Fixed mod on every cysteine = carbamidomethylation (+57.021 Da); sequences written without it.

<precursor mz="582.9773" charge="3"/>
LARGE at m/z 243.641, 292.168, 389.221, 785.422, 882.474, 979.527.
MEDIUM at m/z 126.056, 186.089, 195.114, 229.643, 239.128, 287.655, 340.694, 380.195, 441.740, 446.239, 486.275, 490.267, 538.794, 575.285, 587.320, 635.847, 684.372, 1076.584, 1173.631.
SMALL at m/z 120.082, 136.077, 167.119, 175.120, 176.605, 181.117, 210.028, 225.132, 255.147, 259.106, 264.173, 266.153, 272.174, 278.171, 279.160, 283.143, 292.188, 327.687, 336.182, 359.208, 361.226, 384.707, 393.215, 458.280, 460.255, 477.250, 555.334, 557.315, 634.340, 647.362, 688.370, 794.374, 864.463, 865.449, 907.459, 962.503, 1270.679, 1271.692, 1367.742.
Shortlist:
- [+43.0058]-AAPPPPPPPPPLESSPR - 0.85
- other - 0.15
Molecular formula: C80H123N21O23
Bond coverage: 15 of 16
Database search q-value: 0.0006
Order not shown by the fragments: A1-A2
Marked peaks:
int(PP-CO): 167.12
y1: 175.12
b2: 186.09
int(PP): 195.11
a3: 255.15
int(APP): 266.15
y2: 272.17
b3: 283.14
int(PPP): 292.17
y3: 359.21
b4: 380.20
int(PPPP): 389.22
y7^2: 393.22
y8^2: 441.74
y4: 446.24
b5: 477.25
int(PPPPP): 486.28
y9^2: 490.27
y10^2: 538.79
y5: 575.29
y11^2: 587.32
y12^2: 635.85
y13^2: 684.37
y6: 688.37
y7: 785.42
y8-H2O: 864.46
y8: 882.47
y9: 979.53
y10: 1076.58
y11: 1173.63
y12: 1270.68
y12 13C: 1271.69
y13: 1367.74

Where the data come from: Cleaved with trypsin. The mass spectrometer used was Orbitrap Exploris 480, with HCD as the fragmentation method.